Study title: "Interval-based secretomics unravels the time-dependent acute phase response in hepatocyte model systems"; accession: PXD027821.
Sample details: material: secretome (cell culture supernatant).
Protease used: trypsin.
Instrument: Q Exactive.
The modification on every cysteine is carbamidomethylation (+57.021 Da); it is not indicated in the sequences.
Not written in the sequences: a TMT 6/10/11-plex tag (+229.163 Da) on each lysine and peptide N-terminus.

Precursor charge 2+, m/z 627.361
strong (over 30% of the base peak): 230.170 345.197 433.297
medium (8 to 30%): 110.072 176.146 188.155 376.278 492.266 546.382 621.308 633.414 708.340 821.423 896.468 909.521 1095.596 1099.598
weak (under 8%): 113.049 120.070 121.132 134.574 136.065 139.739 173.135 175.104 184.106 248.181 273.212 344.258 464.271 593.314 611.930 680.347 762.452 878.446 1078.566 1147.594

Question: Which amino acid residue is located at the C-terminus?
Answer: Lysine, i.e. K.

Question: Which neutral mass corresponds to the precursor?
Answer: 1252.707 Da, where the mass equals 2 times (m/z − 1.00728).

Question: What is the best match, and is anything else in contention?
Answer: DFESLGK
Conf.: 99%

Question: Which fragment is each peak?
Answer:
230.170 tag ion
345.197 b1
376.278 y1
433.297 y2
464.271 a2
492.266 b2
546.382 y3
593.314 a3
621.308 b3
633.414 y4
680.347 a4
708.340 b4
762.452 y5
821.423 b5
878.446 b6
909.521 y6

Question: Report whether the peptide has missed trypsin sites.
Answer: Count: 0.